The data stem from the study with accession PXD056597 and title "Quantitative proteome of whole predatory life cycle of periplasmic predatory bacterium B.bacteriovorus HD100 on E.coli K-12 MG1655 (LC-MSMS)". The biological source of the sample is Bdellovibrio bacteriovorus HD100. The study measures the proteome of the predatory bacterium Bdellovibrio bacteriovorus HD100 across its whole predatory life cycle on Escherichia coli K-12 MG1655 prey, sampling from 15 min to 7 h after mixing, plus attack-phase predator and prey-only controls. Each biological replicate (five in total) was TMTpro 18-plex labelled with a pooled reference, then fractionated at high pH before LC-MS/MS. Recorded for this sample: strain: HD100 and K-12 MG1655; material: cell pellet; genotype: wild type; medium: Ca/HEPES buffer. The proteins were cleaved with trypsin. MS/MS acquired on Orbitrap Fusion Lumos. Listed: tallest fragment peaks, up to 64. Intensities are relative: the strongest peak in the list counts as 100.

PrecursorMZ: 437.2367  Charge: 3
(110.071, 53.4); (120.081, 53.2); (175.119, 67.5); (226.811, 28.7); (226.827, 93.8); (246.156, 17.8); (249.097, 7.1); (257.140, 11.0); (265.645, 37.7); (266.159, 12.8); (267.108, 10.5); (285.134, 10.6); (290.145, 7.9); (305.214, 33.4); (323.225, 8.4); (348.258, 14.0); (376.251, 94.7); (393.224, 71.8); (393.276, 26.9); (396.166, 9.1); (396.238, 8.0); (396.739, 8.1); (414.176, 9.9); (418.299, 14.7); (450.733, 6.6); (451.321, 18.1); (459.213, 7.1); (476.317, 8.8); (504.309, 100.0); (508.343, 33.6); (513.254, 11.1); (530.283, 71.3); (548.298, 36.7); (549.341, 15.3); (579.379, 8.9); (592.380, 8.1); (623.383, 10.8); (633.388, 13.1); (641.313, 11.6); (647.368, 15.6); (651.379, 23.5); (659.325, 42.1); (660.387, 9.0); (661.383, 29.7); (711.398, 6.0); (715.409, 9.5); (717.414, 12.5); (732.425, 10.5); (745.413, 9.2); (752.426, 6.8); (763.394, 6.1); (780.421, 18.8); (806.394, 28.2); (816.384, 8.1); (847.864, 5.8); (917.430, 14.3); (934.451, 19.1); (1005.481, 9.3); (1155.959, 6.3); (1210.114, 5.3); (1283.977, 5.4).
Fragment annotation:
- immonium H, 110.07
- immonium F, 120.08
- y1, 175.12
- y2, 246.16
- internal-EH-H2O, 249.10
- internal-HF-CO, 257.14
- y4 2+, 265.65
- internal-EH, 267.11
- internal-HF, 285.13
- intact tag, 305.21
- a1, 348.26
- b1, 376.25
- y3, 393.22
- internal-FEH-H2O, 396.17
- internal-FEH, 414.18
- b5-NH3 2+, 450.73
- y7-NH3 2+, 459.21
- a2, 476.32
- b2, 504.31
- y4-NH3, 513.25
- y4, 530.28
- a3, 623.38
- y5-H2O, 641.31
- b3, 651.38
- y5, 659.33
- a4, 752.43
- b4-NH3, 763.39
- b4, 780.42
- y6, 806.39
- y7-NH3, 917.43
- y7, 934.45
Peptide: (+304.21)-AQFEHFAR (prob. 0.99)
Chemical formula: C54[13C]7H89N15[15N]2O15
Calculated monoisotopic mass: 1308.6900 Da
Precursor error: -1.3 ppm
Share of listed intensity explained: 65%
Organism: Bdellovibrio bacteriovorus